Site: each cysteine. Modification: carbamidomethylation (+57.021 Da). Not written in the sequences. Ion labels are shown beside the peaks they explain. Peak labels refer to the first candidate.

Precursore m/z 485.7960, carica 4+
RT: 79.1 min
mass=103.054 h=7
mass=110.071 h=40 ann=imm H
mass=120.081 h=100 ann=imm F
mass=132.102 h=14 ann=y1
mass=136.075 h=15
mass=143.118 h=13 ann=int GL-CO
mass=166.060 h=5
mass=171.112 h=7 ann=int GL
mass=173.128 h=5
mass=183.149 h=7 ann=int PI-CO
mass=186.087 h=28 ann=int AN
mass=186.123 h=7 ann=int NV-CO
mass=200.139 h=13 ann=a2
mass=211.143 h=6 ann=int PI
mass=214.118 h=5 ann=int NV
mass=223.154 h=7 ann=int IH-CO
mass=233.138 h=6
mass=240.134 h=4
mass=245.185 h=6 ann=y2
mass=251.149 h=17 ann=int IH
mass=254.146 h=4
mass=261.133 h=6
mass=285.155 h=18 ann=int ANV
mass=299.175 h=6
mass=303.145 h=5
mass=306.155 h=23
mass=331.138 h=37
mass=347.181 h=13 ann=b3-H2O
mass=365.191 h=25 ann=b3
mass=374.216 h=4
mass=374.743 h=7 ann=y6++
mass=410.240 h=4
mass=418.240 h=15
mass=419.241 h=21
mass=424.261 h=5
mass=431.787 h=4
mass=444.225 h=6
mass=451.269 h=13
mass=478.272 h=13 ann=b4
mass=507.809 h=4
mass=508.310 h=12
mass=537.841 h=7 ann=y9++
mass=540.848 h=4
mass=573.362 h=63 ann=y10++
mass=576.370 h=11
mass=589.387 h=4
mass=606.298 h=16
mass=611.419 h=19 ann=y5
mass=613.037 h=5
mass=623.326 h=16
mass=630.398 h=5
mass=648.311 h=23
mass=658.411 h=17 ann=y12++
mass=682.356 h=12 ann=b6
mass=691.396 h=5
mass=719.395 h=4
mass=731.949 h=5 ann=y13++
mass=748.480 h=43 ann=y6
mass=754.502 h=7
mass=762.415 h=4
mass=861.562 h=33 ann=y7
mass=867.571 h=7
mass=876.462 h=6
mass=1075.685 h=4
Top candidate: NIHIFGLANVLHRPIIL
Reliability: 0.99
Matched intensity: 62%
Cleavages seen: 11 of 16
Organism: Homo sapiens
Precursor neutral mass: 1939.155 Da
Order not fixed by the main ion series: N1-H3, N9-V10, R13-I15

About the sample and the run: In terms of species, the sample is from Homo sapiens. Recorded for this sample: extract: diGly (K-epsilon-GG) ubiquitin remnant enrichment; method: triplex SILAC (light/medium/heavy), basic reversed-phase fractionation, Q Exactive; silac mix: light lenalidomide 1 uM, medium lenalidomide 0.1 uM, heavy DMSO; fraction: 6. These are HCD spectra.